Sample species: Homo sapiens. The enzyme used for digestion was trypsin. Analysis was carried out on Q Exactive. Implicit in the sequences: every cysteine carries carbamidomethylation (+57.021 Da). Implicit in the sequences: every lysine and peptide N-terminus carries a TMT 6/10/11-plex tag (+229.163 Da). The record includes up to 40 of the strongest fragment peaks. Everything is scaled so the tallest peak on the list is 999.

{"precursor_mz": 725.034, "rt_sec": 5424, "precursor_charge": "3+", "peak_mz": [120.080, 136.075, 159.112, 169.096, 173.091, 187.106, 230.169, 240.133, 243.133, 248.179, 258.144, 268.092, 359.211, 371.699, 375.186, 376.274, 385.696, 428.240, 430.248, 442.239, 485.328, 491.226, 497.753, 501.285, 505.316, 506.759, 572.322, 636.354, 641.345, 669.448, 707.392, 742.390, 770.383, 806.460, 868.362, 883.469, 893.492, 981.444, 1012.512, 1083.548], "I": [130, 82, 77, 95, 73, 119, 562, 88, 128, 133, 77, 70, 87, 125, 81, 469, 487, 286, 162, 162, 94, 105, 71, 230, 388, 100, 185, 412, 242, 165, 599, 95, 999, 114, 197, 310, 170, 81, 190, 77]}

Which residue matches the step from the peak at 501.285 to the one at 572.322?
The distance between the peaks is 71.037, which fits the residue mass of alanine (A), 71.037.

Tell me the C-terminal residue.
K, that is, lysine.

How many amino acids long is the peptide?
Number of residues: 16.

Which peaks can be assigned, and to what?
159.112 internal-VS-CO, 169.096 internal-VS-H2O, 187.106 internal-VS, 230.169 tag ion, 240.133 internal-AVS-H2O, 243.133 internal-EI, 258.144 internal-AVS, 359.211 b1, 376.274 y1, 430.248 b2, 501.285 b3, 505.316 y2, 572.322 b4, 636.354 y3, 641.345 b5-H3PO4, 707.392 y4, 770.383 b6-H3PO4, 806.460 y5, 868.362 b6, 883.469 b7-H3PO4, 893.492 y6, 981.444 b7, 1012.512 b8-H3PO4, 1083.548 b9-H3PO4

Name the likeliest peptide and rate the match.
EAAAS(ph)EIEAVSVAMEK - 99%

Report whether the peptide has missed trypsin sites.
Missed sites: 0.